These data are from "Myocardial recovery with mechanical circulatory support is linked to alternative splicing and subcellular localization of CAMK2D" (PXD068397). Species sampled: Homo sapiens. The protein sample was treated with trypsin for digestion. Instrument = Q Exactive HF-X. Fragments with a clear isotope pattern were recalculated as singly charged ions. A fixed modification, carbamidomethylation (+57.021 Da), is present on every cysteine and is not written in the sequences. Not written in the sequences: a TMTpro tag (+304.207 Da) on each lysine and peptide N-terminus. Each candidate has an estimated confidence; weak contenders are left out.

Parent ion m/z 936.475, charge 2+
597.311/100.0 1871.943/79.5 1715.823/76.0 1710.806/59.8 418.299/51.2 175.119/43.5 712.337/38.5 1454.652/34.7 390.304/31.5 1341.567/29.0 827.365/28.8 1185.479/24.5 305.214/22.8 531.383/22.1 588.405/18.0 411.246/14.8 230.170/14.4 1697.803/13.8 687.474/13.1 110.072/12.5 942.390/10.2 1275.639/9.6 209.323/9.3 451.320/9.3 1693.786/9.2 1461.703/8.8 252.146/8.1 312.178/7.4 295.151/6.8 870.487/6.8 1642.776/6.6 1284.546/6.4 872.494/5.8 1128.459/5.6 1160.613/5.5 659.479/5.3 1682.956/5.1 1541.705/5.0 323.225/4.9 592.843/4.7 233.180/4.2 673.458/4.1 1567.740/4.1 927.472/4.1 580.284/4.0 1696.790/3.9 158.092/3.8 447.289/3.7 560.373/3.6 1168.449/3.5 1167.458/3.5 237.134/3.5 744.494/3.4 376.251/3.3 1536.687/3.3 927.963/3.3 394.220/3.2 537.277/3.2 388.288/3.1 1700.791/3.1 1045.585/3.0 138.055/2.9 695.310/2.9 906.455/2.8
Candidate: ILGVGGEDDDGEVHR [very strong]
Intensity explained: 70%
Bond coverage: 12 of 14
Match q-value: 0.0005
Source protein: Tumor protein p53-inducible protein 11 (TP53I11, O14683)
Observed mass: 1870.935 Da
Order taken from the database: G6-E7, G11-E12
Annotated peaks: [(175.12, "y1"), (312.18, "y2"), (411.25, "y3"), (597.31, "y5"), (712.34, "y6"), (827.37, "y7"), (942.39, "y8"), (1128.46, "y10"), (1185.48, "y11"), (1284.55, "y12"), (1341.57, "y13"), (1454.65, "y14"), (418.30, "b1"), (531.38, "b2"), (588.41, "b3"), (687.47, "b4"), (744.49, "b5"), (1045.59, "b8"), (1160.61, "b9"), (1275.64, "b10"), (1461.70, "b12"), (158.09, "y1-NH3"), (295.15, "y2-NH3"), (394.22, "y3-NH3"), (580.28, "y5-NH3"), (695.31, "y6-NH3"), (1167.46, "y11-H2O"), (1168.45, "y11-NH3"), (390.30, "a1"), (659.48, "a4"), (927.47, "parent-H2O^2"), (927.96, "parent-NH3^2"), (1871.94, "parent"), (237.13, "int VH"), (110.07, "imm H"), (305.21, "cleaved tag")]